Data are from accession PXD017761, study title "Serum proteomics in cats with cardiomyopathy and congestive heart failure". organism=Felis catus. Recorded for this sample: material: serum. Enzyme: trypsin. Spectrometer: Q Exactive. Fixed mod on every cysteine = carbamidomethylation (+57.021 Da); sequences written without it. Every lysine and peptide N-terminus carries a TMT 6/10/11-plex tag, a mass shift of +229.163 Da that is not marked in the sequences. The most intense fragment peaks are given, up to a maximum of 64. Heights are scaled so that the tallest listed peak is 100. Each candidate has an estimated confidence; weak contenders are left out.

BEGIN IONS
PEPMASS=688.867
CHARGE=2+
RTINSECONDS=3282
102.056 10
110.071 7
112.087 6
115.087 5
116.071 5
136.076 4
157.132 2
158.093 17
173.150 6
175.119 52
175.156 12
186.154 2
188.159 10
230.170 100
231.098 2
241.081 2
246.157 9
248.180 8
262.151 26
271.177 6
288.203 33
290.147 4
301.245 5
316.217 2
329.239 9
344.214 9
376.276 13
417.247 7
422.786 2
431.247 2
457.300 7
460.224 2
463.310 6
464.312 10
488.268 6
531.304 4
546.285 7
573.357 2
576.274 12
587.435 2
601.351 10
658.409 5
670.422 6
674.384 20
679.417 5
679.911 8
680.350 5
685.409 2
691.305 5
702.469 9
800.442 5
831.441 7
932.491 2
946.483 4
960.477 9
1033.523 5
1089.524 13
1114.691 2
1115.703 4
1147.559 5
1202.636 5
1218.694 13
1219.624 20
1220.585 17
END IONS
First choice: NSGLTEEEIR (0.99)
Modified residues: only the fixed ones
Elemental formula: C54[13C]4H98N15[15N]O22
Calculated mass: 1375.7146 Da
Backbone bonds with an ion: 8 of 9
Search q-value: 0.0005
From protein: Complement component C6 (C6, A0ABI7YTL9)
Protein's organism: Felis catus
Residues the ladder does not order: T5-E6
Interpreted peaks: 102.056 imm(E) | 112.087 imm(R-NH3) | 158.093 y1-NH3 | 175.119 y1 | 230.170 intact tag | 271.177 y2-NH3 | 288.203 y2 | 316.217 a1 | 344.214 b1 | 417.247 y3 | 431.247 b2 | 488.268 b3 | 546.285 y4 | 573.357 a4 | 601.351 b4 | 680.350 precursor-NH3 2+ | 831.441 b6 | 932.491 a7 | 946.483 y8 | 960.477 b7 | 1033.523 y9 | 1089.524 b8